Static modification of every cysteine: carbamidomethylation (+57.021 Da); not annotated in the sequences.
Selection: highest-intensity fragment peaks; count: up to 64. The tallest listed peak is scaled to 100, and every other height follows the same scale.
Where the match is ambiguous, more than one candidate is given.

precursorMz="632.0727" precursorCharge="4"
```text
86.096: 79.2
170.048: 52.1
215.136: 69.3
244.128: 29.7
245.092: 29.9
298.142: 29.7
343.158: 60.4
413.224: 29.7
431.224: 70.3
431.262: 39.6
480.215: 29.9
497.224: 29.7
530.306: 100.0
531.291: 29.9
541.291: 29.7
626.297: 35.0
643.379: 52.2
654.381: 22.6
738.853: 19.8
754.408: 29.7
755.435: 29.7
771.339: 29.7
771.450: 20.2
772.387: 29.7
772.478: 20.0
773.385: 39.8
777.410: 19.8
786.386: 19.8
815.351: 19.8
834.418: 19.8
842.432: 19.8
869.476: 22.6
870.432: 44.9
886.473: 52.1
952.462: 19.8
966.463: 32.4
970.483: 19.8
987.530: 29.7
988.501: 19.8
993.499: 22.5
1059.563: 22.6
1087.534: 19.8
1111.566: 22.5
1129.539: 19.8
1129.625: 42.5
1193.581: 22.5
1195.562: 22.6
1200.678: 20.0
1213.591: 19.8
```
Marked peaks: [(530.306, "y4"), (643.379, "y5"), (771.450, "y6"), (886.473, "y7"), (987.530, "y8"), (771.339, "b7"), (870.432, "b8"), (413.224, "y3-H2O"), (754.408, "y6-NH3"), (970.483, "y8-NH3"), (1111.566, "y10-H2O"), (869.476, "y16-NH3++"), (966.463, "b9-NH3"), (1195.562, "b11-NH3"), (215.136, "a2"), (842.432, "p+++"), (244.128, "int(AAT)"), (86.096, "imm(L/I)")]
Assignment: LEEGEVNVLDNLAAATDQLVQQR, high
Mods: none | Molecular formula: C106H177N31O40 | Theoretical neutral mass: 2524.2769 Da | Error: -6.0 ppm | Explained intensity: 44% | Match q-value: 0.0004 | Protein match: E3 ubiquitin-protein ligase TRIM22 (TRIM22, Q8IYM9)

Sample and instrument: Species of origin: Homo sapiens. Deep one-shot shotgun proteome profiling of a human induced pluripotent stem cell line using a two-meter monolithic silica C18 capillary column without prefractionation. Measurements were done in triplicate to build a customized protein database; there are no experimental groups. Experimental condition: strain: induced pluripotent stem cell line 606A1, passage 46; material: cell lysate. Enzyme used for proteolysis: trypsin. Instrument: TripleTOF 5600.